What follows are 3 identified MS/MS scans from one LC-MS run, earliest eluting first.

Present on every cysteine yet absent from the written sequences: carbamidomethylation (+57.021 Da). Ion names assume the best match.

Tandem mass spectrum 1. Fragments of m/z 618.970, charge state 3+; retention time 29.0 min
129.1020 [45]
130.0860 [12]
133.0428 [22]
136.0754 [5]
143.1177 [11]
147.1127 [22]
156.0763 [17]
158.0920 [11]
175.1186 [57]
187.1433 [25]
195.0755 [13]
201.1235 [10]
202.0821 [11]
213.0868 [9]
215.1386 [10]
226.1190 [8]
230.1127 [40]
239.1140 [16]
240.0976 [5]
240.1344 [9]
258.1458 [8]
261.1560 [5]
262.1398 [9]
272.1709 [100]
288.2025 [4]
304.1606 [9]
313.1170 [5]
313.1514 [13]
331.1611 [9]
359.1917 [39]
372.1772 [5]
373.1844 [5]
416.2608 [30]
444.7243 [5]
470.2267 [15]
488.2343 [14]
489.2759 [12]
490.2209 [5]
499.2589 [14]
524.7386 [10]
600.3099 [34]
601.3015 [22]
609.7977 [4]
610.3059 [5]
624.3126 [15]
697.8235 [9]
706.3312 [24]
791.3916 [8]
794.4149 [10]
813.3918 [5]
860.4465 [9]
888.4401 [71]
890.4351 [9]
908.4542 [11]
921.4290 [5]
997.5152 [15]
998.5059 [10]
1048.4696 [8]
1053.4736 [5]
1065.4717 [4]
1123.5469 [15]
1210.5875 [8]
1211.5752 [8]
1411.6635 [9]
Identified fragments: 129.1020 y1-H2O+, 130.0860 y1-NH3+, 147.1127 y1+, 213.0868 b2-NH3+, 230.1127 b2+, 262.1398 y2+, 313.1514 b3-H2O+, 331.1611 b3+, 359.1917 y3+, 470.2267 y4-NH3+, 624.3126 y5+, 697.8235 y14-NH3++, 706.3312 y14++, 794.4149 y7+, 813.3918 y16++, 908.4542 y8+, 1123.5469 y11+, 1210.5875 y12+, 1411.6635 y14+
Suggested sequence: TQTISNSGSANGIHQPDK, probability 99%
Chemical formula: C75H123N25O30
Matched intensity: 32%

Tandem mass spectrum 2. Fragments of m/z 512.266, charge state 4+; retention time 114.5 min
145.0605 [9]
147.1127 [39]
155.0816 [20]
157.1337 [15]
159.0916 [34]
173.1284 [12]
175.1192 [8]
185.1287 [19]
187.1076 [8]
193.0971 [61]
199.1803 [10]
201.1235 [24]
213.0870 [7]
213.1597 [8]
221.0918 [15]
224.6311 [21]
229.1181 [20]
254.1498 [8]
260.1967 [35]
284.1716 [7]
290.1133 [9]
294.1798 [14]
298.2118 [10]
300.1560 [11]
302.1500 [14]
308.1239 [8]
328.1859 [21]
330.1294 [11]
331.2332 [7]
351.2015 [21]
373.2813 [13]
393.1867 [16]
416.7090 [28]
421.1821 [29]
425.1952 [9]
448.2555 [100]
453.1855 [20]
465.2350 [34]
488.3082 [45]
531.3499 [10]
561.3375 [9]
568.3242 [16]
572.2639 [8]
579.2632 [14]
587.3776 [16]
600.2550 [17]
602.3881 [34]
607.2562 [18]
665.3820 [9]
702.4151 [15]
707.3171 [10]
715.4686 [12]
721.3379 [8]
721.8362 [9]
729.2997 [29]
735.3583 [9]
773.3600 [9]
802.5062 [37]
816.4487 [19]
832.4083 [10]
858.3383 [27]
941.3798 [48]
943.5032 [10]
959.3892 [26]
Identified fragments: 147.1127 y1+, 159.0916 imm. W, 213.0870 b2-H2O+, 260.1967 y2+, 328.1859 int(VDI), 330.1294 int(DVD), 373.2813 y3+, 416.7090 b7-H2O++, 421.1821 b4-H2O+, 465.2350 b8-H2O++, 488.3082 y4+, 587.3776 y5+, 607.2562 b5-H2O+, 707.3171 int(PPPWND), 721.3379 b12-H2O++, 721.8362 b12-NH3++, 735.3583 b6-H2O+, 816.4487 y7+, 832.4083 b7-H2O+
Suggested sequence: ETAHWKPPPWNDVDILK, probability 90%
Chemical formula: C96H140N24O26
Matched intensity: 32%
Taxon: Mus musculus

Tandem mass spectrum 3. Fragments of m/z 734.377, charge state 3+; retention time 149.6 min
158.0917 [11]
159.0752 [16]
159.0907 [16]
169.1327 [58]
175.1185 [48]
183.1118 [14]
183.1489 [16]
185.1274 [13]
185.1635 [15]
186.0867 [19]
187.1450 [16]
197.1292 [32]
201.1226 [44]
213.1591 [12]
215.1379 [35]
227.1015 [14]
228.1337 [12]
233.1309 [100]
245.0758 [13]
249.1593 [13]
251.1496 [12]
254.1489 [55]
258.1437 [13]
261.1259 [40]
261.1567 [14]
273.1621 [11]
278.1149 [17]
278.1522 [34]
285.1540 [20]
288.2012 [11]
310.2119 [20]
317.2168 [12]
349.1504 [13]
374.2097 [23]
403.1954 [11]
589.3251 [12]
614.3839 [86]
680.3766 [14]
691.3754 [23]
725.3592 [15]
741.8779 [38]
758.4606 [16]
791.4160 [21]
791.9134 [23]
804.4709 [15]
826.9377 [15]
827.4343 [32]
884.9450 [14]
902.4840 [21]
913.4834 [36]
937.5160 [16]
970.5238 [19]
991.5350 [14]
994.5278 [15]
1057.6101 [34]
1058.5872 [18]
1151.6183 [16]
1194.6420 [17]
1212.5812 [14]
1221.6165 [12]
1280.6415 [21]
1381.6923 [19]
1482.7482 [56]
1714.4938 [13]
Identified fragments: 159.0752 b2+, 254.1489 b3-H2O+, 261.1259 y2-NH3+, 278.1522 y2+, 285.1540 int(NAV), 349.1504 int(YNA), 680.3766 y6+, 741.8779 y13++, 791.4160 y14++, 791.9134 y14++ iso1, 826.9377 y15++, 937.5160 y8+, 1151.6183 y10+, 1280.6415 y11+, 1381.6923 y12+, 1482.7482 y13+
Suggested sequence: ASLYNAVTTEDVEKLAAFMK, probability 99%
Chemical formula: C98H157N23O32S
Matched intensity: 28%
Taxon: Mus musculus

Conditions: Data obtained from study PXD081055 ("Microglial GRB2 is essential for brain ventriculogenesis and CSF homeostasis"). The sample was obtained from Mus musculus. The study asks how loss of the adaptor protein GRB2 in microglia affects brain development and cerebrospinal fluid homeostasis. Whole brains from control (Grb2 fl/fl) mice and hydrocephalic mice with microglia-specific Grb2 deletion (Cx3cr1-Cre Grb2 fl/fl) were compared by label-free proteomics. Whole brain lysed in RIPA, reduced, alkylated, chloroform/methanol precipitated, LysC/trypsin digested, C18 desalted; nanoLC (nanoACQUITY C18, 180 min gradient) on Q Exactive Plus, data-dependent top-20 HCD, label-free quantification. Experimental condition: material: whole brain; genotype: wild type (Grb2 fl/fl control). The digesting enzyme was trypsin. Spectra from Q Exactive Plus, fragmentation method HCD.